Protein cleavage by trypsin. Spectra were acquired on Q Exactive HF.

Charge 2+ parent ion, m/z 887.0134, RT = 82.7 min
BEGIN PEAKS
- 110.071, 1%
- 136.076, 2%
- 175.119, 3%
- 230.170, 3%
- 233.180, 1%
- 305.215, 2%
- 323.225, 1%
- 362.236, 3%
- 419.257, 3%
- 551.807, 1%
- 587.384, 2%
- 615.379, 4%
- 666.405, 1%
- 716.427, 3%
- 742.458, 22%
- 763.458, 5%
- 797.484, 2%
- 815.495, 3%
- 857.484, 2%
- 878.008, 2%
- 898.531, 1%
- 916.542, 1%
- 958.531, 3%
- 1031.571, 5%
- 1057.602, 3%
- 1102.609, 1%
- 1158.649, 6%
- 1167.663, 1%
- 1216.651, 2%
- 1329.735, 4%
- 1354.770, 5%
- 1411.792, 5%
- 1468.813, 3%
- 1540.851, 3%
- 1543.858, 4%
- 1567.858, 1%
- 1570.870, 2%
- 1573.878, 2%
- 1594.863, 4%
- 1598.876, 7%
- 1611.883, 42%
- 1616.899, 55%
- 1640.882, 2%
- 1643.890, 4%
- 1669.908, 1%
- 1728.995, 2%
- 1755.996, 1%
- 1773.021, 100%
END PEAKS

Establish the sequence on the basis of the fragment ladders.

Charge 2+ and m/z 887.0134 put the neutral mass of the precursor at 1772.012 Da.

y ions, from the C-terminus, starting at water plus a proton (19.018):
y1 175.119: +156.101 = R
y 742.458: +567.339 = an open gap
y 857.484: +115.026 = D
y 958.531: +101.047 = T
y 1057.602: +99.071 = V
y 1158.649: +101.047 = T
y 1354.770: +196.121 = a gap (could be P + V, in either order)
y 1411.792: +57.022 = G
Going from the last y ion to the whole peptide (MH+): 361.23 = G with the terminal +304.21

Start at 1.007 (a proton) and follow the b series from the N-terminus:
b1 362.236: +361.229 = G with the terminal +304.21
b2 419.257: +57.021 = G
b4 615.379: +196.122 = a gap (could be P + V, in either order)
b5 716.427: +101.048 = T
b6 815.495: +99.068 = V
b7 916.542: +101.047 = T
b8 1031.571: +115.029 = D
b9 1102.609: +71.038 = A
b10 1216.651: +114.042 = N
b11 1329.735: +113.084 = L/I

Given the precursor mass, the b ion at 1329.735 and the y ion at 175.119 break bonds that are 269.17 apart: a gap (could be L/I + R, in either order)

These steps get as far as (+304.21)-GG[196.122]TVTDANL[269.17]R, leaving the gaps open. Read L as L or I.

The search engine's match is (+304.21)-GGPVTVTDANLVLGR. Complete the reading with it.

Gap 196.122 -> PV (196.121)
Gap 269.17 -> VLG (269.174)
Whole peptide: calculated 1772.012 Da, measured 1772.012.

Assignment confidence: very strong
Peak identities:
y(1) 175.12
cleaved tag 305.22
b(1) 362.24
b(2) 419.26
a(4) 587.38
b(4) 615.38
b(5) 716.43
y(7) 742.46
b(6)-H2O 797.48
b(6) 815.50
y(8) 857.48
precursor-H2O^2+ 878.01
b(7)-H2O 898.53
b(7) 916.54
y(9) 958.53
b(8) 1031.57
y(10) 1057.60
b(9) 1102.61
y(11) 1158.65
b(10) 1216.65
b(11) 1329.74
y(13) 1354.77
y(14) 1411.79
precursor 1773.02